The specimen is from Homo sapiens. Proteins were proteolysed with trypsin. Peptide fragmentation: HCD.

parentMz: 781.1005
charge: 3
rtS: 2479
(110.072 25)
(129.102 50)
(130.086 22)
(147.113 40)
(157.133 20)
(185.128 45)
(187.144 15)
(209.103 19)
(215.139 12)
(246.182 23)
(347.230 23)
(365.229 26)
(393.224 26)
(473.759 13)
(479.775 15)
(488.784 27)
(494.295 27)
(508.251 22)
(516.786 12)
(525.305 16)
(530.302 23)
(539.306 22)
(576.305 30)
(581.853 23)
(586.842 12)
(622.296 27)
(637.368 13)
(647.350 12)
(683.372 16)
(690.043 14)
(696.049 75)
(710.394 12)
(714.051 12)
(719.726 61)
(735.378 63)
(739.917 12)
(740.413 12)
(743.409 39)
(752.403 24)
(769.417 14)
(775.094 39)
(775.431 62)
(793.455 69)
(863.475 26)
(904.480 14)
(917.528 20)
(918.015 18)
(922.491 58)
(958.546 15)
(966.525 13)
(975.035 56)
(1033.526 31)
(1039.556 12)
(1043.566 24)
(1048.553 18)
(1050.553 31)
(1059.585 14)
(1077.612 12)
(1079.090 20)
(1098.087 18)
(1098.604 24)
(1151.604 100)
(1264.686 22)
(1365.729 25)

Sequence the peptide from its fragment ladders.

Since the precursor at m/z 781.1005 has charge 3+, its neutral mass is 2340.280 Da.

The y ladder begins at 19.018 (water plus a proton) and is read from the C-terminus:
y1 147.113: +128.095 = K
y2 246.182: +99.069 = V
y3 347.230: +101.048 = T
y4 494.295: +147.065 = F
y 793.455: +299.160 = a gap that could be L/I + W
y 922.491: +129.036 = E
y 1050.553: +128.062 = Q
y 1151.604: +101.051 = T
y 1264.686: +113.082 = L/I
y 1365.729: +101.043 = T
End of the y ladder to MH+: 975.56 = a gap that this step does not resolve

From a start of one proton (1.007), the b ions read from the N-terminal end:
b2 185.128: +184.121 = a gap that could be A + L/I
b4 393.224: +208.096 = a gap that could be A + H
b5 508.251: +115.027 = D
b6 622.296: +114.045 = N
b7 735.378: +113.082 = L/I
b8 863.475: +128.097 = K
b10 1077.612: +214.137 = a gap that could be L/I + T

The complement of y 1365.729 lies 113.09 from b 863.475: L/I

Reading, N- to C-terminus: <184.121><208.096>DNLKLTLTQE<299.160>FTVK (unresolved stretches are given as masses). L stands for leucine or isoleucine, which have the same mass.

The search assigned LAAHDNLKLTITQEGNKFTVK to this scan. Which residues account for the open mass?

- LA: calculated 184.121, observed 184.121
- AH: calculated 208.096, observed 208.096
- GNK: calculated 299.159, observed 299.160
Its calculated mass is 2340.280 Da, and the precursor gives 2340.280.

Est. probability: 99%
Marked peaks: imm. H (110.072) | y1-H2O (129.102) | y1-NH3 (130.086) | y1 (147.113) | a2 (157.133) | b2 (185.128) | internal-LT-CO (187.144) | internal-AH (209.103) | internal-LT (215.139) | y2 (246.182) | y3 (347.230) | a4 (365.229) | b4 (393.224) | b9-H2O²⁺ (479.775) | b9²⁺ (488.784) | y4 (494.295) | b5 (508.251) | y9-H2O²⁺ (516.786) | b10-H2O²⁺ (530.302) | b10²⁺ (539.306) | y10²⁺ (576.305) | b11-H2O²⁺ (586.842) | b6 (622.296) | b12-H2O²⁺ (637.368) | y12²⁺ (683.372) | y18³⁺ (696.049) | b13²⁺ (710.394) | y19³⁺ (719.726) | b7 (735.378) | y13²⁺ (739.917) | y13²⁺ M+1 (740.413) | y20³⁺ (743.409) | p-H2O³⁺ (775.094) | p-NH3³⁺ (775.431) | y7 (793.455) | b8 (863.475) | y8-H2O (904.480) | y16²⁺ (917.528) | y8 (922.491) | b9-H2O (958.546) | y17-NH3²⁺ (966.525) | y17²⁺ (975.035) | y9-NH3 (1033.526) | b19-H2O²⁺ (1039.556) | y18²⁺ (1043.566) | b19²⁺ (1048.553) | y9 (1050.553) | b10-H2O (1059.585) | b10 (1077.612) | y19²⁺ (1079.090) | b20²⁺ (1098.087) | y10 (1151.604) | y11 (1264.686) | y12 (1365.729)